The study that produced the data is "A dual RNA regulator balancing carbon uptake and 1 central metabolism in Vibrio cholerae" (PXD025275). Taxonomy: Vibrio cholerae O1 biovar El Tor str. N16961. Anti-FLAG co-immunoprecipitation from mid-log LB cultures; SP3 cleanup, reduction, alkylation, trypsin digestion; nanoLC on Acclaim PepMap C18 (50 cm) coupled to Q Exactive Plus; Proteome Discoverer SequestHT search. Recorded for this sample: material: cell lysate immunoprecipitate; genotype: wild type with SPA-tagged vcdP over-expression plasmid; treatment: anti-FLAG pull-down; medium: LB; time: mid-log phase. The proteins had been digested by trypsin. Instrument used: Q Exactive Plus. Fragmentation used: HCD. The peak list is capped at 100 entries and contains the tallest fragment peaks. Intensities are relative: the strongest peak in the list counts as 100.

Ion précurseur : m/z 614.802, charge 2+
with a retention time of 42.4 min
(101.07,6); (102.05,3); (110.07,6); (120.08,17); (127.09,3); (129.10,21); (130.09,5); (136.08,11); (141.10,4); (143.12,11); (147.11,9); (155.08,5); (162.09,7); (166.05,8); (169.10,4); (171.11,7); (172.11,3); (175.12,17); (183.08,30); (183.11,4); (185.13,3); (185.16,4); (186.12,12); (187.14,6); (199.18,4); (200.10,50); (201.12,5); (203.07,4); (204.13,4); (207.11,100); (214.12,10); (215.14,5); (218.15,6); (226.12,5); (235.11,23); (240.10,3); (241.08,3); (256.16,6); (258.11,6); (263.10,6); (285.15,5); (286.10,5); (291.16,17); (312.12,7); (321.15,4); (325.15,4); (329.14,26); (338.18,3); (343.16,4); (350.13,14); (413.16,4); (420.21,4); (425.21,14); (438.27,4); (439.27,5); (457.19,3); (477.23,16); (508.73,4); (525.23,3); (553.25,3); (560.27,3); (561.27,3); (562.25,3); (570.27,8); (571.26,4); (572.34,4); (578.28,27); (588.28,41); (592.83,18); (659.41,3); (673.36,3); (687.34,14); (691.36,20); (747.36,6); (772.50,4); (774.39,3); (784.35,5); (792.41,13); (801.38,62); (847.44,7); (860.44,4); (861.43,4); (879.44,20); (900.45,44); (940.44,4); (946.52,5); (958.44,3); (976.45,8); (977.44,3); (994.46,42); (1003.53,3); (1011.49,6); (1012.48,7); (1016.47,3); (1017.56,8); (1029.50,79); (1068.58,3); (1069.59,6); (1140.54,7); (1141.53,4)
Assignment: AQEVNVYSYR
Match probability: 99%
Lower-ranked matches: none
Theoretical neutral mass: 1227.5884 Da | Explained intensity: 43% | Cleavages seen: 8 of 9 | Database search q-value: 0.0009 | Protein match: Iron(III) ABC transporter, periplasmic iron-compound-binding protein (VC_0608, Q9KUB5) | Taxon: Vibrio cholerae | Stretches of unproven order: A1-Q2
Peak labels: 175.12 [y1], 338.18 [y2], 425.21 [y3], 588.28 [y4], 687.34 [y5], 801.38 [y6], 900.45 [y7], 1029.50 [y8], 200.10 [b2], 329.14 [b3], 321.15 [y2-NH3], 784.35 [y6-NH3], 1011.49 [y8-H2O], 1012.48 [y8-NH3], 183.08 [b2-NH3], 312.12 [b3-NH3], 525.23 [b5-NH3], 172.11 [a2], 186.12 [internal VN-CO], 214.12 [internal VN], 240.10 [internal QE-H2O], 258.11 [internal QE], 325.15 [internal EVN-H2O], 343.16 [internal EVN], 101.07 [Q immonium], 102.05 [E immonium], 136.08 [Y immonium]